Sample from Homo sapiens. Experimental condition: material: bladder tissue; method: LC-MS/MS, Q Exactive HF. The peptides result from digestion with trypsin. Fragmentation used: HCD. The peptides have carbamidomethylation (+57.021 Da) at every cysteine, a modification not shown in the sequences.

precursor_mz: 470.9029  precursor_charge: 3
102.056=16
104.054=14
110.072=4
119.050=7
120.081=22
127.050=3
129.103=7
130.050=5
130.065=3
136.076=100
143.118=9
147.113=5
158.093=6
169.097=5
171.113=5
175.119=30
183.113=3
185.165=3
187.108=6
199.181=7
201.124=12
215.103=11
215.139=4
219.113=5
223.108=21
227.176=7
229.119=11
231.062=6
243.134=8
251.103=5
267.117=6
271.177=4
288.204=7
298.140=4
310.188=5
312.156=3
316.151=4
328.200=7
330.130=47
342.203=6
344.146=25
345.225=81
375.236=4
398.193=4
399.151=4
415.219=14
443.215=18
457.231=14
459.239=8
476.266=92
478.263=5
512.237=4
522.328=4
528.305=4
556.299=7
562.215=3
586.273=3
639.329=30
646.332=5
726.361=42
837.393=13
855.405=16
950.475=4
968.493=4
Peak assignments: {"175.119": "y1", "288.204": "y2", "345.225": "y3", "476.266": "y4", "639.329": "y5", "726.361": "y6", "855.405": "y7", "968.493": "y8", "215.103": "b2", "330.130": "b3", "443.215": "b4", "556.299": "b5", "158.093": "y1-NH3", "271.177": "y2-NH3", "328.200": "y3-NH3", "459.239": "y4-NH3", "837.393": "y7-H2O", "950.475": "y8-H2O", "187.108": "a2", "415.219": "a4", "528.305": "a5", "143.118": "int. GI-CO", "171.113": "int. GI", "199.181": "int. LL-CO", "201.124": "int. DL-CO", "215.139": "int. LE-CO", "223.108": "int. SY-CO", "227.176": "int. LL", "229.119": "int. DL", "231.062": "int. DD", "243.134": "int. LE", "251.103": "int. SY", "342.203": "int. DLL", "344.146": "int. DDL", "457.231": "int. DDLL", "102.056": "imm(E)", "104.054": "imm(M)", "136.076": "imm(Y)"}
Proposed sequence: VDDLLESYMGIR, probability 0.99
Mods: none
Formula: C61H99N15O21S
Mass error: +0.6 ppm
Explained intensity: 85%
Precursor neutral mass: 1409.687 Da